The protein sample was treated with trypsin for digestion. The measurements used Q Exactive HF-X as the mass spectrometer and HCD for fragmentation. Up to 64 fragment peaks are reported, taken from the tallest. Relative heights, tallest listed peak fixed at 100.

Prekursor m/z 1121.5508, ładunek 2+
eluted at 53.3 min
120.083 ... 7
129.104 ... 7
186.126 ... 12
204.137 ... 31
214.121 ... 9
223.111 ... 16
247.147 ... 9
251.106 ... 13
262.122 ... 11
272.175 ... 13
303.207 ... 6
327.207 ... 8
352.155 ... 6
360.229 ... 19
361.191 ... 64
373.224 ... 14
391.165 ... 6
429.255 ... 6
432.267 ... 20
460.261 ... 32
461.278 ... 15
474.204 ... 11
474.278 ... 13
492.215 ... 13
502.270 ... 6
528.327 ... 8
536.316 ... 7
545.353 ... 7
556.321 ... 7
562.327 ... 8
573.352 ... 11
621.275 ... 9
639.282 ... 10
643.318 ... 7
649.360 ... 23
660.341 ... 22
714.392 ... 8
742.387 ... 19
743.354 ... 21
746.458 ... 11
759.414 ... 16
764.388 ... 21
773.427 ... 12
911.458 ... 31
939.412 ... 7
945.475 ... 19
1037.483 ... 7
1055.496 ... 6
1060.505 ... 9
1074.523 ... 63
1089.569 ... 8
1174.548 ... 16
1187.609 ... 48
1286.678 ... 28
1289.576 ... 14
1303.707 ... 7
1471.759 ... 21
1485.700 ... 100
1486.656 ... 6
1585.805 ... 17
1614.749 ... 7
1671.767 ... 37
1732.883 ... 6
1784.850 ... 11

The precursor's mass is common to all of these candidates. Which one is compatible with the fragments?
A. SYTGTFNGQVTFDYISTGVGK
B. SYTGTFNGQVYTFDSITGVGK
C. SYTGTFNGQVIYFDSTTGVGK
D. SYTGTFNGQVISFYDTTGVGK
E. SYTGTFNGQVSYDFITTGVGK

C, which is SYTGTFNGQVIYFDSTTGVGK.

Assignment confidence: 0.99
Annotated peaks:
y2	204.137
y3	303.207
y4	360.229
y5	461.278
y6	562.327
y7	649.360
y8	764.388
y9	911.458
y10	1074.523
y11	1187.609
y12	1286.678
y14	1471.759
y15	1585.805
y16	1732.883
b2	251.106
b3	352.155
b10	1055.496
y1-H2O	129.104
y2-H2O	186.126
b4-H2O	391.165
b5-H2O	492.215
b6-H2O	639.282
b10-H2O	1037.483
a2	223.111
GVG internal	214.121
Imm-F	120.083
Looks chimeric with: VFNVLGEPVDNNGDISAETPR, charge 2, m/z 1122.06; its peaks: b2 247.147, y2 272.175, b3 361.191, y3 373.224, b4 460.261, y4 502.270, y6 660.341, b7 759.414, y7 773.427, y9 945.475